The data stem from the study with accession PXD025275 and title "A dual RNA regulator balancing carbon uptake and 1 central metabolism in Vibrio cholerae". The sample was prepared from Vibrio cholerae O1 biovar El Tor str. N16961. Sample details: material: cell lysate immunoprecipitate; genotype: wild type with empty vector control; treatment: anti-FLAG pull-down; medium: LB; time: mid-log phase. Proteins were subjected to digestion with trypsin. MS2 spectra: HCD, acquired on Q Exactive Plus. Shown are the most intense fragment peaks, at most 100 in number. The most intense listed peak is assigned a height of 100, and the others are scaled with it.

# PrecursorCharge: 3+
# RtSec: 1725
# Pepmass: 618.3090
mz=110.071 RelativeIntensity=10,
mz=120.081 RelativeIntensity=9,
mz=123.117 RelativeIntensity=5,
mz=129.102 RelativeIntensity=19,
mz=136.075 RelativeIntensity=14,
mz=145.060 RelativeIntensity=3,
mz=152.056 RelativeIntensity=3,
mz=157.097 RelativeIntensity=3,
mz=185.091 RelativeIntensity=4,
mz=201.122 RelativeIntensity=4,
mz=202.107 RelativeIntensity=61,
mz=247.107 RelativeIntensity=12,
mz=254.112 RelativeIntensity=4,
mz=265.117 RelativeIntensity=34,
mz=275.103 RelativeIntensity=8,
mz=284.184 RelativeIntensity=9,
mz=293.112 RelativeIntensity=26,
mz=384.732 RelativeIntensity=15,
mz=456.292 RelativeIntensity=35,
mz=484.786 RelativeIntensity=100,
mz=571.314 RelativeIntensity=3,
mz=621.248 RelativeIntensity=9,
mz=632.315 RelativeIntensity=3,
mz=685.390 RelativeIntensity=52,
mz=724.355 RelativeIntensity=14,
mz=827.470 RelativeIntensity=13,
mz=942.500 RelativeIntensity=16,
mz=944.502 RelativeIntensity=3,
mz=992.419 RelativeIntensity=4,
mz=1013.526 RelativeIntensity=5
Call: EYLPSSYAN[+0.9840]GAKDPIAR (high, 99%)
Chemical formula: C82H125N21O28 | Calculated monoisotopic mass: 1851.9003 Da | Precursor mass error: +2.6 ppm | Matched intensity: 36% | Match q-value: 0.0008 | Organism: Vibrio cholerae | Observed mass: 1851.905 Da
Annotation:
136.075 Y immonium
265.117 a2
275.103 b2-H2O
293.112 b2
456.292 y4
571.314 y5
621.248 int PSSYAN[+0.9840]
632.315 y12++
724.355 y14++
827.470 y8
942.500 y9
1013.526 y10